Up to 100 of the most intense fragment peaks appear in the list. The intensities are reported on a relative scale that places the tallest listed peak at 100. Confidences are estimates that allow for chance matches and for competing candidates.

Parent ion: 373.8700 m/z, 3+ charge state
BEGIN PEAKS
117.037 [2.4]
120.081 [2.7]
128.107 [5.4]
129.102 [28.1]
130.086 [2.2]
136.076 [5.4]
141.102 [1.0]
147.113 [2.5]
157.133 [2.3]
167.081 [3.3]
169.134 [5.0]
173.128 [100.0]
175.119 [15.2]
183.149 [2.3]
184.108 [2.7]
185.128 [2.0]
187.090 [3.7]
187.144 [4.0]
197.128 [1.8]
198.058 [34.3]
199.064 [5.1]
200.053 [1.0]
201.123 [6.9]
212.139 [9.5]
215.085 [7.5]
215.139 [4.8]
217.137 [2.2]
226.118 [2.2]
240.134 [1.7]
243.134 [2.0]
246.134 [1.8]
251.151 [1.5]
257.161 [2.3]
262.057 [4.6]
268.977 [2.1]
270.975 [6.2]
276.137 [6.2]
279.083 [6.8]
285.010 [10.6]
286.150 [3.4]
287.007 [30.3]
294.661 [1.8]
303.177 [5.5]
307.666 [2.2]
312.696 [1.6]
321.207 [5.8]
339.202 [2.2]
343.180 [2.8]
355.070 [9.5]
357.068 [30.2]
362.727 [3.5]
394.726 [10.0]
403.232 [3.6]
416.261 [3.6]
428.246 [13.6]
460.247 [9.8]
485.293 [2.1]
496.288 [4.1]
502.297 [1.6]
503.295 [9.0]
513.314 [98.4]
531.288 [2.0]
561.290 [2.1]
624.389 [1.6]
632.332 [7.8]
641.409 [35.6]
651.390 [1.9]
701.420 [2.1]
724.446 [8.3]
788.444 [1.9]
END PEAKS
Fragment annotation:
173.128	a(2)
175.119	y(1)
201.123	b(2)
257.161	y(4)(2+)
276.137	int(M[+15.9949]K)
279.083	int(MM[+15.9949])
286.150	y(2)-17
303.177	y(2)
312.696	y(5)-17(2+)
321.207	y(5)(2+)
339.202	int(PIQ)
362.727	y(6)-64(2+)
394.726	y(6)(2+)
416.261	y(3)
428.246	y(7)-64(2+)
460.247	y(7)(2+)
496.288	y(4)-17
513.314	y(4)
624.389	y(5)-17
641.409	y(5)
724.446	y(6)-64
788.444	y(6)
Plausible peptides:
1) SLMM[+15.9949]KPIQR - 0.90
PTMs: oxidation on M4
Elemental formula: C47H86N14O13S2
Error: -5.2 ppm
Intensity explained: 55%
From protein: Rho guanine nucleotide exchange factor 10 (ARHGEF10, O15013)
Location: 558-566
Species: Homo sapiens

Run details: Taxonomy: Homo sapiens. Acquired with HCD fragmentation.